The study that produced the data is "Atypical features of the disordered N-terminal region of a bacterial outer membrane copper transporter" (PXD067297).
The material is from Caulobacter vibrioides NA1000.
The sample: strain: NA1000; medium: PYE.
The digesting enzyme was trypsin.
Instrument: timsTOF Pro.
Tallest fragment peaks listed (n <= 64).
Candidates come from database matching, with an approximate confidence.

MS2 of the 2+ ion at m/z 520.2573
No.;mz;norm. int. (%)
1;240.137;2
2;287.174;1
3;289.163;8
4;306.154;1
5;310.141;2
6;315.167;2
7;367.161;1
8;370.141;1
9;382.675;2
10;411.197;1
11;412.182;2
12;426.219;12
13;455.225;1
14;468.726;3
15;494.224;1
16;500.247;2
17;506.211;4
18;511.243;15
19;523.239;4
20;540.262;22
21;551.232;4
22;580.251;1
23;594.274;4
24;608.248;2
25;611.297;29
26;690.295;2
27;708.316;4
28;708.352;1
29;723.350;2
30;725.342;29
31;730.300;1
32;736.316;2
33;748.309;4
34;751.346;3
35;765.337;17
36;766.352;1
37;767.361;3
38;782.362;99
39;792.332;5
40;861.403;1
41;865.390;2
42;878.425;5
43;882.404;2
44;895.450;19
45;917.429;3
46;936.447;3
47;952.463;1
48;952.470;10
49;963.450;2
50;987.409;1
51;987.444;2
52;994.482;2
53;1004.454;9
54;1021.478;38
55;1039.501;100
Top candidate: SGIGNANHNR (confident)
Formula: C40H66N18O15
Theoretical neutral mass: 1038.4955 Da
Error: +4.4 ppm
Backbone bonds with an ion: 9 of 9
Protein: TonB dependent receptor (CCNA_03615, A0A0H3CDK2)
Protein positions: 109-118
Neutral mass: 1038.500 Da
Peptide ends: one end was not made by the enzyme
Order not fixed by the main ion series: none
What each peak is: 240.137 = b3-H2O, 289.163 = y2, 306.154 = y5++, 315.167 = b4, 411.197 = b5-H2O, 412.182 = b5-NH3, 426.219 = y3, 500.247 = b6, 511.243 = prec-H2O++, 523.239 = y4-NH3, 540.262 = y4, 594.274 = y5-NH3, 611.297 = y5, 708.316 = y6-NH3, 723.350 = a8, 725.342 = y6, 751.346 = b8, 765.337 = y7-NH3, 782.362 = y7, 865.390 = b9, 878.425 = y8-NH3, 895.450 = y8, 952.470 = y9, 1039.501 = prec